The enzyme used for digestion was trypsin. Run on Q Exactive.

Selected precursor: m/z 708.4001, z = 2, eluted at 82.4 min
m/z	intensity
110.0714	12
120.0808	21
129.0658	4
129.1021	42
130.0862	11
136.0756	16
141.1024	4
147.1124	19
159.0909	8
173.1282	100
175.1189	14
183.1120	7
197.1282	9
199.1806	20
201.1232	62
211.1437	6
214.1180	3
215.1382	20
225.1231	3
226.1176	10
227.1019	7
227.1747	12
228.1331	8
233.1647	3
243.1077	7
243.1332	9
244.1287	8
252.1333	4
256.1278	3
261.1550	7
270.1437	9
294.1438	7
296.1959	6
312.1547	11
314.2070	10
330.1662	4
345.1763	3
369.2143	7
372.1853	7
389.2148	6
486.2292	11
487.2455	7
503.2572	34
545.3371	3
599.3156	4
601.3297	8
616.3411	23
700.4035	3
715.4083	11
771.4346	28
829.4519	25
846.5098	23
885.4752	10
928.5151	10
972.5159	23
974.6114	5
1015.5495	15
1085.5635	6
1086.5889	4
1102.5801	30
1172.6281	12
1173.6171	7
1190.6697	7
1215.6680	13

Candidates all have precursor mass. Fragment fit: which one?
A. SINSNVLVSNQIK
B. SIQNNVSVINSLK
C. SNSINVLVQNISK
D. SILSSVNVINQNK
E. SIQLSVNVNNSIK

The answer is D, SILSSVNVINQNK. How many b and y ions match? 3 for A, 3 for B, 1 for C, 13 for D and 3 for E.

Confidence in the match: 99%
Annotation: y1-H2O (129.1021); y1-NH3 (130.0862); y1 (147.1124); a2 (173.1282); b2-H2O (183.1120); internal-IL-CO (199.1806); b2 (201.1232); internal-VN (214.1180); internal-IL (227.1747); internal-IN (228.1331); internal-NQ (243.1077); y2-NH3 (244.1287); y2 (261.1550); b3-H2O (296.1959); b3 (314.2070); y3-NH3 (372.1853); y3 (389.2148); y4-NH3 (486.2292); y4 (503.2572); y5-NH3 (599.3156); y5 (616.3411); y6 (715.4083); y7 (829.4519); y8 (928.5151); y9 (1015.5495); y10-NH3 (1085.5635); y10 (1102.5801); y11 (1215.6680)